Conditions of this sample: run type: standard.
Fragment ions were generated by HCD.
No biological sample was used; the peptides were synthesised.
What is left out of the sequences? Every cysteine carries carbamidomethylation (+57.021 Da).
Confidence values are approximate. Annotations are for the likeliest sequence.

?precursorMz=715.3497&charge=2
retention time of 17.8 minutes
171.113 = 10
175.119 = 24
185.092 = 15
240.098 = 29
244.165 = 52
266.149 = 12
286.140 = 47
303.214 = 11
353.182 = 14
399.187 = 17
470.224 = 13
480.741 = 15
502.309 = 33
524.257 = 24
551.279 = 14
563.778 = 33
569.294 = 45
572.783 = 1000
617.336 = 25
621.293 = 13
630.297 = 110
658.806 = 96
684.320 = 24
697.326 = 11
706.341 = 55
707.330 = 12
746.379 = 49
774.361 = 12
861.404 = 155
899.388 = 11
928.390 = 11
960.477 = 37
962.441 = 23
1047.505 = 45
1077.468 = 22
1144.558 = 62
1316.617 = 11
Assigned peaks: 572.783 = y10²⁺ | 861.404 = y7 | 630.297 = y11²⁺ | 658.806 = y12²⁺ | 1144.558 = y10 | 706.341 = precursor-H2O²⁺ | 746.379 = y6 | 286.140 = b3 | 1047.505 = y9 | 569.294 = b6 | 960.477 = y8 | 502.309 = y4 | 563.778 = y10-H2O²⁺ | 617.336 = y5 | 175.119 = y1 | 524.257 = y9²⁺ | 684.320 = b7 | 399.187 = internal-DPSV | 185.092 = internal-PS | 480.741 = y8²⁺ | 551.279 = b6-H2O | 470.224 = b5 | 621.293 = y11-H2O²⁺ | 928.390 = b9 | 303.214 = y2 | 1316.617 = y12 | 171.113 = b2
Best candidate: IGDPSVDEDAQKR (prob. 0.99)
PTMs: none | Molecular formula: C58H96N18O24 | Precursor mass error: +0.3 ppm | Matched intensity: 91% | Neutral mass: 1428.685 Da